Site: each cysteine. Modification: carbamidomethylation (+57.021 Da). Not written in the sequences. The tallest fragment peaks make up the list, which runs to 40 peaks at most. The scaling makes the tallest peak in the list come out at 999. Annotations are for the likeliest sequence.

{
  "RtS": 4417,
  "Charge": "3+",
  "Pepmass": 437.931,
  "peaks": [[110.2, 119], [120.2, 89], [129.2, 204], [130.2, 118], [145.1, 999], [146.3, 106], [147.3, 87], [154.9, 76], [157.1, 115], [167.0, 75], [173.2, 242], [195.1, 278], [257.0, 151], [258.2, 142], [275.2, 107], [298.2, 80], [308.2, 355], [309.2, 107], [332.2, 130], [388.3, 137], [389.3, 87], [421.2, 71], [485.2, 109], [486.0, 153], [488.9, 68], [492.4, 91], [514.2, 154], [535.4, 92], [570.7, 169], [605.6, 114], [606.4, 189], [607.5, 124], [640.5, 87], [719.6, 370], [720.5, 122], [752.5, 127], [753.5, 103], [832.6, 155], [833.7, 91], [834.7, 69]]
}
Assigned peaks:
- imm(H), 110.2
- imm(F), 120.2
- a2, 145.1
- b2, 173.2
- y2, 275.2
- y3, 388.3
- y8^2+, 485.2
- y9^2+, 514.2
- y4, 535.4
- y10^2+, 570.7
- y5, 606.4
- y6, 719.6
- y6 isotope, 720.5
- y7, 832.6
- y7 isotope, 833.7
Suggested sequence: TAIGHILAFLQK
Confidence: 99%
Calculated monoisotopic mass: 1310.7711 Da; Explained intensity: 50%; Bonds covered: 9 of 11; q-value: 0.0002; Residues the ladder does not order: T1-A2, Q11-K12

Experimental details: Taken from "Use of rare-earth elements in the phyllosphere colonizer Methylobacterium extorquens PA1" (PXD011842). The sample material stems from Methylorubrum extorquens PA1. Sample details: strain: PA1; material: bacterial cells. Enzymatic digestion was performed using trypsin. The fragmentation method was HCD, and the measurements were made on Orbitrap Fusion. Expect fragment mass errors of up to 0.5 m/z.